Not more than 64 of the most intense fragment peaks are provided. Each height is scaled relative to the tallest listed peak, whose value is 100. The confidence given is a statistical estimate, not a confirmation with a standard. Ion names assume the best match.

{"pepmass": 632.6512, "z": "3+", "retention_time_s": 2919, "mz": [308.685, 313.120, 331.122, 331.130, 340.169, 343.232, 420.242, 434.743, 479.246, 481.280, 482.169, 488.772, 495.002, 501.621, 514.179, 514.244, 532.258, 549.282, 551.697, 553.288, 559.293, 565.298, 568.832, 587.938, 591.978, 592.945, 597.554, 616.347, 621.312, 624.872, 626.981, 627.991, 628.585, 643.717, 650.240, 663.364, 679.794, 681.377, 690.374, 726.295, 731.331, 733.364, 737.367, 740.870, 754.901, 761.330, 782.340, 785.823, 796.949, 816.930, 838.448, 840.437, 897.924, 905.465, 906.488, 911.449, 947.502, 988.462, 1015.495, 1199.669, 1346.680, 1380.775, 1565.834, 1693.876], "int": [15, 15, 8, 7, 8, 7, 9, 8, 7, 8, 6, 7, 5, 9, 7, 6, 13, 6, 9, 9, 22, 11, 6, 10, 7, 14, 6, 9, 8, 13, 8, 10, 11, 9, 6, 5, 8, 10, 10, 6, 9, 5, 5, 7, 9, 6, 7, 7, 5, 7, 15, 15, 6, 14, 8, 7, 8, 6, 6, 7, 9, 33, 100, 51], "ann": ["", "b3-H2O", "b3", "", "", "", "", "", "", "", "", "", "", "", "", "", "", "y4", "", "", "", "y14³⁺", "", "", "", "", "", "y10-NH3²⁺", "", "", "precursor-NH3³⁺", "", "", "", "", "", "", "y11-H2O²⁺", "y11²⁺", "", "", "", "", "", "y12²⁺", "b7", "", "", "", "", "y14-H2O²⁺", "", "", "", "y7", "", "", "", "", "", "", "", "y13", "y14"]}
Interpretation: SDQGEMLTKPFLELC(+57.02)K (90%)
Modifications: carbamidomethylation on C15
Mass error: +7.9 ppm
Source protein: Glycolipid transfer protein 1 (GLTP1, O22797)
Residues: 18-33
Observed mass: 1894.932 Da

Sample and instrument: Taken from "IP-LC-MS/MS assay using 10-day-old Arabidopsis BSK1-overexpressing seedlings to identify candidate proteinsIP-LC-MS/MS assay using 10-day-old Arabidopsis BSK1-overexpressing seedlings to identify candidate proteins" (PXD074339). The biological source of the sample is Arabidopsis thaliana. The sample: material: seedlings; time: 10 days; extract: anti-GFP immunoprecipitation. Protease used: trypsin. Recorded with CID fragmentation (instrument: timsTOF Pro).